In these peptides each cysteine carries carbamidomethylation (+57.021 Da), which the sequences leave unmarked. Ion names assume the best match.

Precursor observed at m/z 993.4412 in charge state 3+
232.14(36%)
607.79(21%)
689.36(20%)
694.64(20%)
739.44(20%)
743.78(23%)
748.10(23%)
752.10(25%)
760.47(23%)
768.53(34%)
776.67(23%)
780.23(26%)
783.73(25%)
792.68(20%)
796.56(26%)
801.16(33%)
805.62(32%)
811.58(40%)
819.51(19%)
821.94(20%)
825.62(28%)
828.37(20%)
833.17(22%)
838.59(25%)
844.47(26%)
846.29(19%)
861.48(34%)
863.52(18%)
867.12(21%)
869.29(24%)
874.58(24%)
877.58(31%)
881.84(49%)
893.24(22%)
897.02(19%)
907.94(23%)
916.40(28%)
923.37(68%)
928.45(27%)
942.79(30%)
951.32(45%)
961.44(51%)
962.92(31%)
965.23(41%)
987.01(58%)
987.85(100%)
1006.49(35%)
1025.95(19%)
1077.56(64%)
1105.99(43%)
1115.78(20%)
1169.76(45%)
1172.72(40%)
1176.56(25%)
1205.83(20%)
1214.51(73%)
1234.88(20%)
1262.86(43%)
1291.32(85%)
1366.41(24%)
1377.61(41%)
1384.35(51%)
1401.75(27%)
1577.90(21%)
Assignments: 232.14 y2, 877.58 y7, 1006.49 y8, 1077.56 y9, 1214.51 y10, 607.79 y10^2, 1377.61 y11, 689.36 y11^2, 1577.90 y13, 881.84 y15^2, 1025.95 y18^2, 1105.99 y19^2, 1205.83 y21^2, 1262.86 y23^2, 1291.32 y24^2, 861.48 y24^3, 1384.35 y25^2, 923.37 y25^3, 961.44 y26^3, 768.53 b8, 928.45 b9, 1401.75 b14, 752.10 b15^2, 951.32 b18^2, 987.01 b19^2, 1172.72 b22^2, 844.47 y14-H2O^2, 792.68 b16-H2O^2, 987.85 prec-H2O^3
Interpretation: PNWGGGAKCGACGKTVYHAEEIQCN[+0.9840]GR, probability 0.98
Modified residues: deamidation on N25; Chemical formula: C123H188N40O41S3; Monoisotopic mass: 2977.3018 Da; Error: -0.0 ppm; Share of listed intensity explained: 58%; Cleavages seen: 17 of 26; Precursor neutral mass: 2977.302 Da; Residues the ladder does not order: A7-K8, G10-C12, G13-K14, E21-I22, Q23-N25, G26-R27

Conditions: organism=Pogona vitticeps. For digestion, trypsin was used. The data come from Orbitrap Fusion Lumos. Fragment masses are of low resolution, good to about 0.5 m/z.